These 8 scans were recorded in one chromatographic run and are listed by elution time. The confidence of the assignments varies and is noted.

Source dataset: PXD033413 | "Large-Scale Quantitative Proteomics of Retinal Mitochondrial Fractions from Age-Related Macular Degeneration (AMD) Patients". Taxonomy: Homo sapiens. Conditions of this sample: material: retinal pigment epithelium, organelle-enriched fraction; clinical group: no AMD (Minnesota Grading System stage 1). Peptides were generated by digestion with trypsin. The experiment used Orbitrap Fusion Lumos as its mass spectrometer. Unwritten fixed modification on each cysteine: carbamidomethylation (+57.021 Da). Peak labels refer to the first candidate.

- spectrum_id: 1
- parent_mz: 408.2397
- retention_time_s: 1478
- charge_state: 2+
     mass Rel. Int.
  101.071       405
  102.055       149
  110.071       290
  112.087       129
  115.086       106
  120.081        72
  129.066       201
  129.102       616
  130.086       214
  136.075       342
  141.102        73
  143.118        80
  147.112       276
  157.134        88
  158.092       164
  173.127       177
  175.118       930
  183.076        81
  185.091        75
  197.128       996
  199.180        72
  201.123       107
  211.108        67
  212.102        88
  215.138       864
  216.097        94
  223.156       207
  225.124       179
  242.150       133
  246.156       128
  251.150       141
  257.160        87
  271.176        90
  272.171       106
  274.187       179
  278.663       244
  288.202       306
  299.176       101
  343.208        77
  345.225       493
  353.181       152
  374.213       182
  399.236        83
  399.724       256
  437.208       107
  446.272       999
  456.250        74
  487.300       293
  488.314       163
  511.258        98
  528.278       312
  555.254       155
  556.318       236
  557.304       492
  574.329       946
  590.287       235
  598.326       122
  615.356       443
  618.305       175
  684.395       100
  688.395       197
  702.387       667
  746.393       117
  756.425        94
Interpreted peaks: 175.118 -> y1 | 274.187 -> y2 | 345.225 -> y3 | 446.272 -> y4 | 574.329 -> y5 | 702.387 -> y6 | 242.150 -> b2 | 158.092 -> y1-NH3 | 257.160 -> y2-NH3 | 556.318 -> y5-H2O | 557.304 -> y5-NH3 | 278.663 -> y5-H2O^2+ | 225.124 -> b2-NH3 | 353.181 -> b3-NH3 | 399.236 -> precursor-H2O^2+ | 399.724 -> precursor-NH3^2+ | 101.071 -> Q immonium | 112.087 -> R-NH3 immonium
Peptide call: LQQTAVR (high)
Modified residues: none | Calculated mass: 814.4661 Da | Cleavages seen: 6 of 6 | Observed mass: 814.465 Da

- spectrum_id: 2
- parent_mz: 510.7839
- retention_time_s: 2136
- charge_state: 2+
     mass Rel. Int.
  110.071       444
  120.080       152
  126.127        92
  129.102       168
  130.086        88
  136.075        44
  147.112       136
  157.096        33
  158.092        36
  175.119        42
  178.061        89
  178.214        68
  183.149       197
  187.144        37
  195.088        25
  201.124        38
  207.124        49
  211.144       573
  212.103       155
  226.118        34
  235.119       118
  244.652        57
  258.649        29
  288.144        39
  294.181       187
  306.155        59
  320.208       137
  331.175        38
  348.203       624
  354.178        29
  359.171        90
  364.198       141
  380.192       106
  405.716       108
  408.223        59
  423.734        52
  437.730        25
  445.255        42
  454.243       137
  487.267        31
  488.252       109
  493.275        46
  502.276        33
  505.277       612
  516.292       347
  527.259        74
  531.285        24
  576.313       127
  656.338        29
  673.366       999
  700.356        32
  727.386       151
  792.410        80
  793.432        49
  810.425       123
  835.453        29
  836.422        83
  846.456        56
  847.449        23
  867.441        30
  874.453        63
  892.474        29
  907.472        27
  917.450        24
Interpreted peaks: nothing assigned
Peptide call: unknown
Observed mass: 1019.553 Da

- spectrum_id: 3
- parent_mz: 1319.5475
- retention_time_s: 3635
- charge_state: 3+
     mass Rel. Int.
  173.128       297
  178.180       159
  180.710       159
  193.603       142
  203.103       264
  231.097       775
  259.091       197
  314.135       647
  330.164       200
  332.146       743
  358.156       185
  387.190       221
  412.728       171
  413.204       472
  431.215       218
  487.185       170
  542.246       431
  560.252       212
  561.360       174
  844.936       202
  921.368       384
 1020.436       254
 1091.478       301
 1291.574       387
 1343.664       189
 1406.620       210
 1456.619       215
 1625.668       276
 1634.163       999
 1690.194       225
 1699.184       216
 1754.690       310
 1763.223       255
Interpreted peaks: nothing assigned
Peptide call: no peptide assigned
Observed mass: 3955.621 Da

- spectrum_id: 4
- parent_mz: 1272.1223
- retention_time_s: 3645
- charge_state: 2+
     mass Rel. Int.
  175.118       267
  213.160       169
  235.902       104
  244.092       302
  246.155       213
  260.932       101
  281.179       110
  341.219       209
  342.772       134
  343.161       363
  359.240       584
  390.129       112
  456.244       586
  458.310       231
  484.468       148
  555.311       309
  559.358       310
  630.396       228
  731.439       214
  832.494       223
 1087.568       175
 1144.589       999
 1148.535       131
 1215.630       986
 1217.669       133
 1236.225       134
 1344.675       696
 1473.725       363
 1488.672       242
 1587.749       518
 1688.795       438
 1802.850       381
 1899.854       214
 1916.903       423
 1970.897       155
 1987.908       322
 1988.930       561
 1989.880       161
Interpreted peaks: nothing assigned
Peptide call: no peptide assigned
Observed mass: 2542.230 Da

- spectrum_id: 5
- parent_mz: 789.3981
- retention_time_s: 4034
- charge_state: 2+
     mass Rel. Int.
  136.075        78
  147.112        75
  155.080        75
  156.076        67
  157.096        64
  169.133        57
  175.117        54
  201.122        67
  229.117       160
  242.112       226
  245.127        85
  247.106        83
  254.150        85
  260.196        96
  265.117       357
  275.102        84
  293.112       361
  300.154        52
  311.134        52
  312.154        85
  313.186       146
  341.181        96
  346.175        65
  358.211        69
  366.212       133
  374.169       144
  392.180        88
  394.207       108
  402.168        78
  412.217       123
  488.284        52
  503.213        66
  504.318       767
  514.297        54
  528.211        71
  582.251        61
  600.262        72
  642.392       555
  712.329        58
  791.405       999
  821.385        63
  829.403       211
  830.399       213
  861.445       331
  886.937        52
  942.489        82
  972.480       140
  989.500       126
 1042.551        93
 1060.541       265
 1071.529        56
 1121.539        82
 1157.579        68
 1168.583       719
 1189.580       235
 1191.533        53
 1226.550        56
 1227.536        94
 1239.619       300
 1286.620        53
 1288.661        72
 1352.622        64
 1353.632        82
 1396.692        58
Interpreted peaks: nothing assigned
Peptide call: no peptide assigned
Observed mass: 1576.782 Da

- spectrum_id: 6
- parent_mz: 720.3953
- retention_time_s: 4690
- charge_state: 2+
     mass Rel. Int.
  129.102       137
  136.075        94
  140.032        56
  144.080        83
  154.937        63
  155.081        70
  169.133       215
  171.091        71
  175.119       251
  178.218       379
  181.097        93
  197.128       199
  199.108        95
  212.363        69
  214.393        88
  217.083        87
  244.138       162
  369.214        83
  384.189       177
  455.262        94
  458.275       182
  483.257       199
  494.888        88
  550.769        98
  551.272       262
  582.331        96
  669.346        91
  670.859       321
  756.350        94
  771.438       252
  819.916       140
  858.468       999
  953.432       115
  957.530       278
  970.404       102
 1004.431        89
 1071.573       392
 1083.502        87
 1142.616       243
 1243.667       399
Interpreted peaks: nothing assigned
Peptide call: none found
Observed mass: 1438.776 Da

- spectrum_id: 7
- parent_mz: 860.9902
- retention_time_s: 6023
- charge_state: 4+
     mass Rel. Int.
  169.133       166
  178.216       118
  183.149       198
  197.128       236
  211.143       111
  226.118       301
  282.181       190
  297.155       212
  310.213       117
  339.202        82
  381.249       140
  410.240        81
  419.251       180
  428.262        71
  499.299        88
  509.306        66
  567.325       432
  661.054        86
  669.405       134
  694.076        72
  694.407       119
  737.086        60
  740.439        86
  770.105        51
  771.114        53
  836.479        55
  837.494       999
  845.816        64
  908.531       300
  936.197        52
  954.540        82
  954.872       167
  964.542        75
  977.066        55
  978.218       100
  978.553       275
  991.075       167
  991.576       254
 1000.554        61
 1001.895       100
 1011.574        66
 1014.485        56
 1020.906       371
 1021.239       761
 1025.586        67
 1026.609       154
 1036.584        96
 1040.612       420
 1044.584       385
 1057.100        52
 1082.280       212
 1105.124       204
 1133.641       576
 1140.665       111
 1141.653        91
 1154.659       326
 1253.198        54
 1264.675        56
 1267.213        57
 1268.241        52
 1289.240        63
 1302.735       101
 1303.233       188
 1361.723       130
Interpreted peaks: nothing assigned
Peptide call: not identified
Observed mass: 3439.932 Da

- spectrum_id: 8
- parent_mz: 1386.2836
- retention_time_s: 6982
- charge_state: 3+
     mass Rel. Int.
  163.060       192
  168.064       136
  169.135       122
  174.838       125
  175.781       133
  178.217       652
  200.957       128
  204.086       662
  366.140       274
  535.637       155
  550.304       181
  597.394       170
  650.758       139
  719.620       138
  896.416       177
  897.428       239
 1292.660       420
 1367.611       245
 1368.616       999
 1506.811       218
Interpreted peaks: nothing assigned
Peptide call: not identified
Observed mass: 4155.829 Da